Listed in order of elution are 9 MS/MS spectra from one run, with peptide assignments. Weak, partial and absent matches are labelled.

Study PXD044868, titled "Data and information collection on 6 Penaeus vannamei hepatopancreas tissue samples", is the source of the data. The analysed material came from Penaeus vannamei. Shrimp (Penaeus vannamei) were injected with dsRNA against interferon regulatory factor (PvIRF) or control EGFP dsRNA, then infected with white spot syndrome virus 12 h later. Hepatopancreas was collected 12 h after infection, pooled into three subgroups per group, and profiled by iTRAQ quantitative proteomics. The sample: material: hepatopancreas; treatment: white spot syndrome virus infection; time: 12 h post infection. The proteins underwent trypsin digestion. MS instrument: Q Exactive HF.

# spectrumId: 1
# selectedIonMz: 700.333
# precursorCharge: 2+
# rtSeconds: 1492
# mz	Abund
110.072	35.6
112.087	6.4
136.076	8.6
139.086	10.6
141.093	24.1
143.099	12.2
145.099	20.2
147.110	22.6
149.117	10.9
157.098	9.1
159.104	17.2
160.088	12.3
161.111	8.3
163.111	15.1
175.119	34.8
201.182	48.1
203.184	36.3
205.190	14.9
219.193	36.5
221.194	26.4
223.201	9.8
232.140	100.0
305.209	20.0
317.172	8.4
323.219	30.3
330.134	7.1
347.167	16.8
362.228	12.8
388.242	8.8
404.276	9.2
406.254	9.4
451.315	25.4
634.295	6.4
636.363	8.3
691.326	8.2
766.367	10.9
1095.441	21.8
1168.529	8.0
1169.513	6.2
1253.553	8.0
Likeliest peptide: [iTRAQ8plex]-TAC[Carbamidomethyl]EWTDGR
Conf.: 99%
Modifications: an iTRAQ 8-plex tag on the N-terminus and carbamidomethylation on C3
Backbone bonds with an ion: 4 of 8
Peptide ends: one end was not made by the enzyme
Peak annotations:
175.119: y1 +R
232.140: y2 +G
347.167: y3 +D
634.295: y5 +WT
766.367: b4
1168.529: b7 +WTD
691.326: p-H2O++
112.087: imm. R-NH3

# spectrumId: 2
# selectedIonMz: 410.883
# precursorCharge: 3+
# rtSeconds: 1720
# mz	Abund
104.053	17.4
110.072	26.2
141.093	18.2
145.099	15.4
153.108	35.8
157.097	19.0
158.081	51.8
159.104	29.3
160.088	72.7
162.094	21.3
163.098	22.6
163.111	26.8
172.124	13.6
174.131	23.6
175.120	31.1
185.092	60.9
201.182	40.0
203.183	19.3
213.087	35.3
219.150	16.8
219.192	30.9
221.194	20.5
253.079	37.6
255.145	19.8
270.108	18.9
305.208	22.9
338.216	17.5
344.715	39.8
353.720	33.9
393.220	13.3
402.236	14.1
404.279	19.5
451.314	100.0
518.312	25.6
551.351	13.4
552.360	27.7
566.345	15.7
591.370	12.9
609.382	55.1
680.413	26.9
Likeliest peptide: VFSEMADK[iTRAQ8plex]
Conf.: 45%
Peak annotations:
451.314: y1 +K[iTRAQ8plex]
566.345: y2 +D
219.150: a2
104.053: imm. M

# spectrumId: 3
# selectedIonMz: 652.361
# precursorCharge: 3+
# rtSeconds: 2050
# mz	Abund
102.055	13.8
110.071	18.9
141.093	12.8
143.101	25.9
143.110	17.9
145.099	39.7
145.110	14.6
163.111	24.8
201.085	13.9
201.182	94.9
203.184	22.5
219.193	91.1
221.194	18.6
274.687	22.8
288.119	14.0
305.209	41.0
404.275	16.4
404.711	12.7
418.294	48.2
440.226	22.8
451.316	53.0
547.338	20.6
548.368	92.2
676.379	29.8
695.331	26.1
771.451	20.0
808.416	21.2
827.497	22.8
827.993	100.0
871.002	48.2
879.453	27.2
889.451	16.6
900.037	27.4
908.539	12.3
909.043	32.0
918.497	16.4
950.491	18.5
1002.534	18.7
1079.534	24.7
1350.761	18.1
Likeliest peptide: [iTRAQ8plex]-SC[Carbamidomethyl]E[Methyl]LAAEVTQPK[iTRAQ8plex]
Conf.: 90%
Modifications: an iTRAQ 8-plex tag on the N-terminus, carbamidomethylation on C2, methylation on E3 and an iTRAQ 8-plex tag on K12
Backbone bonds with an ion: 7 of 11
Peak annotations:
451.316: y1 +K[iTRAQ8plex]
548.368: y2 +P
274.687: y2++
695.331: b3 +[iTRAQ8plex]-SC[Carbamidomethyl]E[Methyl]
808.416: b4 +L
879.453: b5 +A
950.491: b6 +A
1079.534: b7 +E
102.055: imm. E
305.209: tag ion

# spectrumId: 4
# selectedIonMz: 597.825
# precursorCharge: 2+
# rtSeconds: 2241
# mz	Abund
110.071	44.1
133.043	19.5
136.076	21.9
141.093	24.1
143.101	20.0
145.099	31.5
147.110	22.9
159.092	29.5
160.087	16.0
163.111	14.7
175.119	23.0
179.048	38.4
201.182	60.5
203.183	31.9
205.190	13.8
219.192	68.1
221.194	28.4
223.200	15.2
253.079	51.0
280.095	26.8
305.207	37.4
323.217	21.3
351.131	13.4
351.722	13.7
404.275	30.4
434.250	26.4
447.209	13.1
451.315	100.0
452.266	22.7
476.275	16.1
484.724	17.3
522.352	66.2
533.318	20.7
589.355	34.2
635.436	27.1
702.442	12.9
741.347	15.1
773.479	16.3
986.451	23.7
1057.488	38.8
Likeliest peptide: [iTRAQ8plex]-GNIIAAATC[Carbamidomethyl]
Conf.: 90%
Modifications: an iTRAQ 8-plex tag on the N-terminus and carbamidomethylation on C9
Backbone bonds with an ion: 7 of 8
Peptide ends: one end was not made by the enzyme
Peak annotations:
179.048: y1 +C[Carbamidomethyl]
280.095: y2 +T
351.131: y3 +A
476.275: b2 +[iTRAQ8plex]-GN
589.355: b3 +I
702.442: b4 +I
773.479: b5 +A
133.043: imm. C(cam)

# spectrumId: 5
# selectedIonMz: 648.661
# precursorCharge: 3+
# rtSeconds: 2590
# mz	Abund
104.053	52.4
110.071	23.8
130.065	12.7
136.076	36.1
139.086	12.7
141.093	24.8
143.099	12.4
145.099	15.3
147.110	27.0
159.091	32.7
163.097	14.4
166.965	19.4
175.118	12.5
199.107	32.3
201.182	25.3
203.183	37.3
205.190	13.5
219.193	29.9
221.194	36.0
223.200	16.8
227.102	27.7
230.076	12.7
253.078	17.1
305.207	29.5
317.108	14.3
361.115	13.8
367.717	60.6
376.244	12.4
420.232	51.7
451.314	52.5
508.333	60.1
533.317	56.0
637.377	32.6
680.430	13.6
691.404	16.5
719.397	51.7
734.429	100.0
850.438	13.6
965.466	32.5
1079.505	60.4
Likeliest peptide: [iTRAQ8plex]-DLWMDNMPEGK[iTRAQ8plex]
Conf.: 99%
Modifications: an iTRAQ 8-plex tag on the N-terminus and an iTRAQ 8-plex tag on K11
Backbone bonds with an ion: 10 of 10
Peptide ends: one end was not made by the enzyme
Peak annotations:
451.314: y1 +K[iTRAQ8plex]
508.333: y2 +G
637.377: y3 +E
734.429: y4 +P
367.717: y4++
420.232: b1 +[iTRAQ8plex]-D
533.317: b2 +L
719.397: b3 +W
850.438: b4 +M
965.466: b5 +D
1079.505: b6 +N
691.404: a3
199.107: PE-CO internal
227.102: PE internal
230.076: DN internal
361.115: MDN internal
104.053: imm. M
159.091: imm. W

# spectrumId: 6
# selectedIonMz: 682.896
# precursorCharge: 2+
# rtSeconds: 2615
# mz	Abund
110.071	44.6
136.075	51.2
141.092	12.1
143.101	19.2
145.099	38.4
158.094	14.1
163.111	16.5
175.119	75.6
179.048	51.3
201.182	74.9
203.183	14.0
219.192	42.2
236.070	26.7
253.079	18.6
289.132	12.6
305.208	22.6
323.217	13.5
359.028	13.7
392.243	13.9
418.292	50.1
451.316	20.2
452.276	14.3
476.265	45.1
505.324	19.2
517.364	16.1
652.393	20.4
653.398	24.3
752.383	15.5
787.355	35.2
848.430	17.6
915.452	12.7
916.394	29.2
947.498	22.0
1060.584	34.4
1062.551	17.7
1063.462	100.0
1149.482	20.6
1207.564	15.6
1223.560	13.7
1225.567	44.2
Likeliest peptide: [iTRAQ8plex]-LVVASDIGMR
Conf.: 75%
Peak annotations:
175.119: y1 +R
476.265: y4 +IGM
848.430: y8
947.498: y9 +V
418.292: b1 +[iTRAQ8plex]-L
517.364: b2 +V
158.094: y1-NH3
289.132: y2-NH3

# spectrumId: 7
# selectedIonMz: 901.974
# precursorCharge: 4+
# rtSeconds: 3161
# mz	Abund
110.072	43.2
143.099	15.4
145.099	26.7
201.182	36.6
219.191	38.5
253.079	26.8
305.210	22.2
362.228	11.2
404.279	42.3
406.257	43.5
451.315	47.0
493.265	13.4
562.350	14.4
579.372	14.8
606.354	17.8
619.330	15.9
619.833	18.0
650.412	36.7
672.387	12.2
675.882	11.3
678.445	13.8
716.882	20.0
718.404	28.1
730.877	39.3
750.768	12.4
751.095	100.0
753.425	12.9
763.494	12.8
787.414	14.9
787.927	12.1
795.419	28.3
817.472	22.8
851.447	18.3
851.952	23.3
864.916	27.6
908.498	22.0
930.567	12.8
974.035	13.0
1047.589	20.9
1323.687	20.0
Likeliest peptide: [iTRAQ8plex]-TPSQVIDAM[Oxidation]DMPSSVRPLDGFGFAIAQK[iTRAQ8plex] selected as M+2
Conf.: 50%
Runners-up: [iTRAQ8plex]-TPSQVIDAMDM[Oxidation]PSSVRPLDGFGFAIAQK[iTRAQ8plex] selected as M+2 35%
Peak annotations (best match):
451.315: y1 +K[iTRAQ8plex]
579.372: y2 +Q
650.412: y3 +A
763.494: y4 +I
1047.589: y17++
406.257: b1 +[iTRAQ8plex]-T
718.404: b4 +PSQ
817.472: b5 +V
930.567: b6 +I
562.350: a3
305.210: tag ion

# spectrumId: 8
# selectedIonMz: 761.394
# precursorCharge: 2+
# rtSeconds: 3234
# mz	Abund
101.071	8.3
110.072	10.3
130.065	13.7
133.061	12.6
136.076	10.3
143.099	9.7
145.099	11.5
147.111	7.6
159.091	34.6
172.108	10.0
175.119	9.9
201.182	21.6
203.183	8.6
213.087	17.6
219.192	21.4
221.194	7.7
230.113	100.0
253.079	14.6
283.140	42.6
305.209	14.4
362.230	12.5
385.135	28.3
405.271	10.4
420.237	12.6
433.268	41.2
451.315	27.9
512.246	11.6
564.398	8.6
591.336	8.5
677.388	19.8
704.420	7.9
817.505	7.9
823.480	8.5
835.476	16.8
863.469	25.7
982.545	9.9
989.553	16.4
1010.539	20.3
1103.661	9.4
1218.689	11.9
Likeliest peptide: [iTRAQ8plex]-GAPFWFPGQPN
Conf.: 99%
Modifications: an iTRAQ 8-plex tag on the N-terminus
Backbone bonds with an ion: 7 of 10
Peptide ends: one end was not made by the enzyme
Peak annotations:
133.061: y1 +N
230.113: y2 +P
512.246: y5 +PGQ
362.230: b1 +[iTRAQ8plex]-G
433.268: b2 +A
677.388: b4 +PF
863.469: b5 +W
1010.539: b6 +F
213.087: y2-NH3
405.271: a2
835.476: a5
982.545: a6
283.140: PGQ internal
101.071: imm. Q
159.091: imm. W

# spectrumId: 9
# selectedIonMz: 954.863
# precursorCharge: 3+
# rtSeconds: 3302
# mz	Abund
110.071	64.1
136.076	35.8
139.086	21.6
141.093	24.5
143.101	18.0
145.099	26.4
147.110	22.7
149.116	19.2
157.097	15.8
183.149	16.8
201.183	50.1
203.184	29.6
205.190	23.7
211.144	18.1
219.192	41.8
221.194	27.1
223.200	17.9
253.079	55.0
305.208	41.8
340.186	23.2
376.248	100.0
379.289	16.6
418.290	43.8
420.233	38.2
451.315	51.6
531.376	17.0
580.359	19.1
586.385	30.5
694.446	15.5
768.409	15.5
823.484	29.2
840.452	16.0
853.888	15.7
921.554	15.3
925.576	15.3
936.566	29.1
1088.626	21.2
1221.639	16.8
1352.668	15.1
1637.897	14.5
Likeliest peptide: [iTRAQ8plex]-APLPLEYHPLEDYVDLLEK[iTRAQ8plex]
Conf.: 99%
Modifications: an iTRAQ 8-plex tag on the N-terminus and an iTRAQ 8-plex tag on K19
Backbone bonds with an ion: 9 of 18
Peak annotations:
451.315: y1 +K[iTRAQ8plex]
580.359: y2 +E
921.554: y5 +DLL
1637.897: y11
376.248: b1 +[iTRAQ8plex]-A
586.385: b3 +PL
925.576: b6 +PLE
1088.626: b7 +Y
840.452: b12++
340.186: PLE internal
110.071: imm. H
136.076: imm. Y